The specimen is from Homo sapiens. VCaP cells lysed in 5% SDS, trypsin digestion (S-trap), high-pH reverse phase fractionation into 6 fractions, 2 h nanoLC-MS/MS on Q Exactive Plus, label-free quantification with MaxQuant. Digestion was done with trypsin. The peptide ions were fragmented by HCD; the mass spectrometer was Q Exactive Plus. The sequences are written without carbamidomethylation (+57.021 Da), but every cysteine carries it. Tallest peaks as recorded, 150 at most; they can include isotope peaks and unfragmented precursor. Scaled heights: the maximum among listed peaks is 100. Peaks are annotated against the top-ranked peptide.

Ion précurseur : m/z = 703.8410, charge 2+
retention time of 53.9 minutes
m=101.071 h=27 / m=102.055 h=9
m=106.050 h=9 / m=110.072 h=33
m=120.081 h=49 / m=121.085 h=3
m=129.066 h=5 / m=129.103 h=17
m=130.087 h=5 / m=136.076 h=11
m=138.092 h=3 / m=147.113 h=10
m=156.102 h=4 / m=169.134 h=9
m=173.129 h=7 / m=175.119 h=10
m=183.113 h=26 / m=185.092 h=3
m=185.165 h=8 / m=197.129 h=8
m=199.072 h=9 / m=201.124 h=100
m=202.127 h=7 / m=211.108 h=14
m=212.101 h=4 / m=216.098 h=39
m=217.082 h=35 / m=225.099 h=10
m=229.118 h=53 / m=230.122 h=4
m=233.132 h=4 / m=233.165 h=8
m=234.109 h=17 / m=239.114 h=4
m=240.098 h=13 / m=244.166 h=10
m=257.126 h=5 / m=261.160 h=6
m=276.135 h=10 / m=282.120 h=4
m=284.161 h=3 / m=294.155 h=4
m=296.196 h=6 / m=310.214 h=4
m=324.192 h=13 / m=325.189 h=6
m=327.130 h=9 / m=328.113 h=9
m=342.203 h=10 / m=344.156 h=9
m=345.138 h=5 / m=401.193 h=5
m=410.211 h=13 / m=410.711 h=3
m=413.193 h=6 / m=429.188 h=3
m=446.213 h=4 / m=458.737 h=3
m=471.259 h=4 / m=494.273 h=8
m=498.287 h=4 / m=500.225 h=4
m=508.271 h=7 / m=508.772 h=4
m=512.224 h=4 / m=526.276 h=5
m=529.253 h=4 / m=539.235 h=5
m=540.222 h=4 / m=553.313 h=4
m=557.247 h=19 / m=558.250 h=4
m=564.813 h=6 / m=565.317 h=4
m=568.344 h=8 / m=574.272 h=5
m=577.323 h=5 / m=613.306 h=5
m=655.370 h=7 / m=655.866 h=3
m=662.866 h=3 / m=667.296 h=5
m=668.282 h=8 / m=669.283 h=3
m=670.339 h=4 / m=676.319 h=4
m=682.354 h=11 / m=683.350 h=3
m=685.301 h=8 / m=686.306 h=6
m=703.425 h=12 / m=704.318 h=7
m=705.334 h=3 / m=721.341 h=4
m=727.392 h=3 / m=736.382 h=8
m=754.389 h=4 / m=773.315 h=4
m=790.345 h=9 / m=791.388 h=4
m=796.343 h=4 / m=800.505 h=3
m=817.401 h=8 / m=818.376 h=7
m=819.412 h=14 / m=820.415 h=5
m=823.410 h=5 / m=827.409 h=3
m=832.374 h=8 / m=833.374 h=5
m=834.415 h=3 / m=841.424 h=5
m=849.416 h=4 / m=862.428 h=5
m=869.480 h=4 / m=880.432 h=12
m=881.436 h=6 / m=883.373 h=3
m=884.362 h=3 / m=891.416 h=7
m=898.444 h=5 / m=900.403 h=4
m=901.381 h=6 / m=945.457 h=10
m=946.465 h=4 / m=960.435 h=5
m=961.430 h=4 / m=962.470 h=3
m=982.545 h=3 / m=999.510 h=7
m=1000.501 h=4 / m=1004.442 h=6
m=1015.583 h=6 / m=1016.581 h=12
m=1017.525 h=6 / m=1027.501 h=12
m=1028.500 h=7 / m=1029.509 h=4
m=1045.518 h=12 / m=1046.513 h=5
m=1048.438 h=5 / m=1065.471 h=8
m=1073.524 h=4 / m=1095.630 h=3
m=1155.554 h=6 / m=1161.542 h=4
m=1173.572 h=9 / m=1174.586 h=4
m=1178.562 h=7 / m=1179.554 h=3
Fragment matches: 106.050 -> y1 +S, 234.109 -> y2 +Q, 790.345 -> y7, 1065.471 -> y9 +FQ, 1178.562 -> y10 +L, 229.118 -> b2 +EV, 342.203 -> b3 +L, 754.389 -> b6 +FQH, 841.424 -> b7 +S, 898.444 -> b8 +G, 1045.518 -> b9 +F, 1173.572 -> b10 +Q, 216.098 -> y2-H2O, 217.082 -> y2-NH3, 344.156 -> y3-H2O, 345.138 -> y3-NH3, 900.403 -> y8-H2O, 901.381 -> y8-NH3, 1161.542 -> y10-NH3, 211.108 -> b2-H2O, 324.192 -> b3-H2O, 471.259 -> b4-H2O, 736.382 -> b6-H2O, 823.410 -> b7-H2O, 880.432 -> b8-H2O, 1027.501 -> b9-H2O, 1155.554 -> b10-H2O, 102.055 -> a1, 201.124 -> a2, 225.099 -> internal HS, 233.165 -> internal LF-CO, 257.126 -> internal QQ, 261.160 -> internal LF, 276.135 -> internal FQ, 282.120 -> internal HSG, 413.193 -> internal FQH, 429.188 -> internal HSGF, 500.225 -> internal FQHS, 526.276 -> internal LFQH, 101.071 -> imm Q, 110.072 -> imm H, 120.081 -> imm F, 121.085 -> imm F isotope, 202.127 -> a2 isotope, 230.122 -> b2 isotope, 881.436 -> b8-H2O isotope, 1028.500 -> b9-H2O isotope, 1029.509 -> b9-H2O 2nd isotope, 1046.513 -> b9 isotope
Hits:
- EVLFQHSGFQQS - 0.99
Modified residues: none
Chemical formula: C63H91N17O20
Theoretical neutral mass: 1405.6626 Da
Matched intensity: 50%
Cleavages seen: 9 of 11
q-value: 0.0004
Organism: Homo sapiens